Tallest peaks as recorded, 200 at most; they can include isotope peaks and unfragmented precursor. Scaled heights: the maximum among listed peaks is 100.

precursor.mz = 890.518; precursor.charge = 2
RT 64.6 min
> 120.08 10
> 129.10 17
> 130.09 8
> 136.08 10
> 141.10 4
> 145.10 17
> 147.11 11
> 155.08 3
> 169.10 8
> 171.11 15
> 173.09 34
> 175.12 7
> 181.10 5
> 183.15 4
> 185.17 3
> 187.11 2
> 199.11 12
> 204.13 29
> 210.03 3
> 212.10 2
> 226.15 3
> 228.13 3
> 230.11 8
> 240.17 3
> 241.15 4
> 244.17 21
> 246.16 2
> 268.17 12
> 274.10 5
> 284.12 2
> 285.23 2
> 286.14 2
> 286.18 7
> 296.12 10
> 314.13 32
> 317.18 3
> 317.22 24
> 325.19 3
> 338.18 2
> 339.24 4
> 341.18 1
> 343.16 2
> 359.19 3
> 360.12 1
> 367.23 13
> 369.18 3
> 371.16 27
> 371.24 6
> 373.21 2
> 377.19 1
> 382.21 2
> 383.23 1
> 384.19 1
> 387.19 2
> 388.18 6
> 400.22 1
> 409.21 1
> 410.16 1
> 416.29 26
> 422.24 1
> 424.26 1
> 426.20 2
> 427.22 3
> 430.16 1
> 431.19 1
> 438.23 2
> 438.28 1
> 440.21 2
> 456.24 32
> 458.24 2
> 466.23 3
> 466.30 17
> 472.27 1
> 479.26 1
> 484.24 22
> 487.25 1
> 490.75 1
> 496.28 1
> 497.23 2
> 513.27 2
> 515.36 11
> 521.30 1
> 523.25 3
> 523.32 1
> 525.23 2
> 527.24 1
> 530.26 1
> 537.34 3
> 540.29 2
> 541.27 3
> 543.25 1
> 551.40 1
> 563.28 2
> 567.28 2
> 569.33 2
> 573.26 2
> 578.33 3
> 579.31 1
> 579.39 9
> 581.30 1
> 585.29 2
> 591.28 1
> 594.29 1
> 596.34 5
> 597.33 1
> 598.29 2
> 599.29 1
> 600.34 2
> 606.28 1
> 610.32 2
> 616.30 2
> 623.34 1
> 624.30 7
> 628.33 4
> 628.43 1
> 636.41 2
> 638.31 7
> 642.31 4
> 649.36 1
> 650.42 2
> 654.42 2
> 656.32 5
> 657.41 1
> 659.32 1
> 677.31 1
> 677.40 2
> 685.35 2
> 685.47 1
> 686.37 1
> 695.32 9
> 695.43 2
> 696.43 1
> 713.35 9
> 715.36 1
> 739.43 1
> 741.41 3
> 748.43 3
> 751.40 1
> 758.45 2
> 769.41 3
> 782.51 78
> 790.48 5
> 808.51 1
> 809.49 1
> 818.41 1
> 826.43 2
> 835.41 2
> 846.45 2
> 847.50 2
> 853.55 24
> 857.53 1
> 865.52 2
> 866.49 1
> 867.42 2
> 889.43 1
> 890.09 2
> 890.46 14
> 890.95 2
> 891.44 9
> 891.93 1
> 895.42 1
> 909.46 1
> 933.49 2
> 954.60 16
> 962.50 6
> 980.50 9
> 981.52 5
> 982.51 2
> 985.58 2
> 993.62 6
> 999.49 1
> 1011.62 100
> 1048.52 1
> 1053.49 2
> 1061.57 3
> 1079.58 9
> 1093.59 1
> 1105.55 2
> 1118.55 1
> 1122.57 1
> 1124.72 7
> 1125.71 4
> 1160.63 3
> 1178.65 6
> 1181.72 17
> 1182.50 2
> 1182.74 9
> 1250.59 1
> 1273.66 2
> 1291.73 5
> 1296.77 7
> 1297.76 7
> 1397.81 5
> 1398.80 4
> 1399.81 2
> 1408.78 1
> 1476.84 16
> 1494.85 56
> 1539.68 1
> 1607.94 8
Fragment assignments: 147.11 y1; 204.13 y2; 317.22 y3; 416.29 y4; 515.36 y5; 685.47 y7; 782.51 y8; 853.55 y9; 954.60 y10; 1011.62 y11; 1181.72 y13; 1397.81 y15; 1494.85 y16; 1607.94 y17; 173.09 b2; 286.18 b3; 383.23 b4; 656.32 b7; 769.41 b8; 826.43 b9; 129.10 y1-H2O; 130.09 y1-NH3; 187.11 y2-NH3; 993.62 y11-H2O; 1476.84 y16-H2O; 155.08 b2-H2O; 268.17 b3-H2O; 581.30 b6-H2O; 638.31 b7-H2O; 751.40 b8-H2O; 909.46 b10-H2O; 980.50 b11-H2O; 145.10 a2; 628.33 a7; 741.41 a8; 141.10 internal AP-CO; 169.10 internal AP; 171.11 internal GI; 181.10 internal PT-H2O; 199.11 internal PT; 212.10 internal GTA-H2O; 228.13 internal GIG; 230.11 internal GTA; 274.10 internal TDG; 286.14 internal DGI; 296.12 internal PTD-H2O; 314.13 internal PTD; 343.16 internal DGIG; 367.23 internal PGLV; 371.16 internal PTDG; 387.19 internal TDGI; 427.22 internal LPTD; 466.30 internal PGLVV; 484.24 internal PTDGI
First choice: TALPTDGIGTAPGLVVIGK (confidence 0.99)
PTMs: none | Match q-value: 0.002 | Protein: IPTL-CTERM protein sorting domain-containing protein (MELA_00855, A0A564ZIL9) | Protein positions: 187-205 | Observed mass: 1779.021 Da

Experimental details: Species sampled: Candidatus Methylomirabilis lanthanidiphila. Conditions of this sample: material: enriched S-layer patches from bioreactor enrichment culture; medium: nitrite mineral medium with methane; extract: S-layer enrichment (SDS boiling, ultracentrifugation). Protease: trypsin. Acquired on Q Exactive.